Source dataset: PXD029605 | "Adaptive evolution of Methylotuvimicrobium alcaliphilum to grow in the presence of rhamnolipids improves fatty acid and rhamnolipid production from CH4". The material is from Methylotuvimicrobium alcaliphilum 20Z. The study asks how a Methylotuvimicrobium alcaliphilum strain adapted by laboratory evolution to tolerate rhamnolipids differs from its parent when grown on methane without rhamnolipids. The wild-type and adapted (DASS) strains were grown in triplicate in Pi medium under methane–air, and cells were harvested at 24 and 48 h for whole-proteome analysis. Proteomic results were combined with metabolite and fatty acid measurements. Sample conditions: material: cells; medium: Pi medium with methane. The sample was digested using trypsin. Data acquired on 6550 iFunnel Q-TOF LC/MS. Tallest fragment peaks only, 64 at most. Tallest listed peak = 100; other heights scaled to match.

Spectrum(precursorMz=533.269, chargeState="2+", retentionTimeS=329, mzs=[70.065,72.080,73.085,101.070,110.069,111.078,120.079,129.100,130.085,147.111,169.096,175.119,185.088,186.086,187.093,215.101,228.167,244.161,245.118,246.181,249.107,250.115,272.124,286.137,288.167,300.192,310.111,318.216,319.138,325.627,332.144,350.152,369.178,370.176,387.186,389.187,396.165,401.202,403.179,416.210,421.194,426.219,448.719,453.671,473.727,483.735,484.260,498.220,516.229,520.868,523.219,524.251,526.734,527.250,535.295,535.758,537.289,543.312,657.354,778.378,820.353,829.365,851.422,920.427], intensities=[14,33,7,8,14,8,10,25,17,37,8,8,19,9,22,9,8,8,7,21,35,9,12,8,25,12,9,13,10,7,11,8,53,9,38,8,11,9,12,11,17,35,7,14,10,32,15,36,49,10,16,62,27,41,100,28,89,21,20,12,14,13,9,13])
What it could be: {"VDGHNPEAVK": 0.99}
Mods: none
Bonds covered: 7 of 9
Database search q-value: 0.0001
Protein match: Transketolase (tkt, G4T0K3)
Location: 222-231
Taxon: Methylotuvimicrobium alcaliphilum
Stretches of unproven order: P6-A8
Ions assigned: 70.065 (immonium P); 72.080 (immonium V); 110.069 (immonium H); 129.100 (y1-H2O+); 130.085 (y1-NH3+); 147.111 (y1+); 215.101 (b2+); 228.167 (y2-H2O+); 246.181 (y2+); 272.124 (b3+); 300.192 (y3-NH3+); 310.111 (int(DGH)); 426.219 (y8++); 483.735 (y9++); 523.219 (b5+); 524.251 (precursor-H2O++); 543.312 (y5+); 657.354 (y6+); 820.353 (b8+); 851.422 (y8+)